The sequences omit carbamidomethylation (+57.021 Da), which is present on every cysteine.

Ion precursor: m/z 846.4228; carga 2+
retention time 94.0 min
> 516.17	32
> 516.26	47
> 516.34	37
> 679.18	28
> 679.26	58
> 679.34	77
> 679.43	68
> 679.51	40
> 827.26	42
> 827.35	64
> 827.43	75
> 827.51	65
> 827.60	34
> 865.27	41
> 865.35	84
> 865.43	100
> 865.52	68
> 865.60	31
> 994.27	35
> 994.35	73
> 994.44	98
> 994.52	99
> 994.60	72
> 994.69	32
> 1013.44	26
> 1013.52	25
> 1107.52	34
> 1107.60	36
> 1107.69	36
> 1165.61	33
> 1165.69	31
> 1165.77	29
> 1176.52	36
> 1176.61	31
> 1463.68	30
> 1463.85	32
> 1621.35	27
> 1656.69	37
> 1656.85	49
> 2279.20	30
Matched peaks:
- 516.26: y4
- 679.34: y5 +Y
- 865.43: y6 +W
- 994.52: y7 +E
- 1107.69: y8 +L
- 1463.85: y11 +IDQ
- 827.43: b7
- 1013.44: b8 +W
- 1176.52: b9 +Y
Suggested sequence: IDIDQLEWYNNLR, almost certain
Elemental formula: C76H114N20O24
Calculated monoisotopic mass: 1690.8315 Da
Mass error: -0.3 ppm
Intensity explained: 27%
From protein: Asparagine--tRNA ligase (asnS, Q6MUF2)
Protein positions: 398-410

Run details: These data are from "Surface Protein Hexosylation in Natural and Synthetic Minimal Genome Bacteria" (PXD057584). Organisms in this study: Mycoplasmoides genitalium G37 and Mycoplasma mycoides subsp. capri str. GM12. Conditions of this sample: strain: JCVI-Syn3A; material: membrane-enriched cell fraction; genotype: synthetic minimal genome; medium: SP4 medium with 3 mg/mL maltose; time: stationary phase; extract: trypsin/Lys-C digest, C18 cleanup. The proteins had been digested by trypsin. Instrument of acquisition: LTQ Orbitrap Velos Pro. Fragment m/z values are accurate only to about 0.5.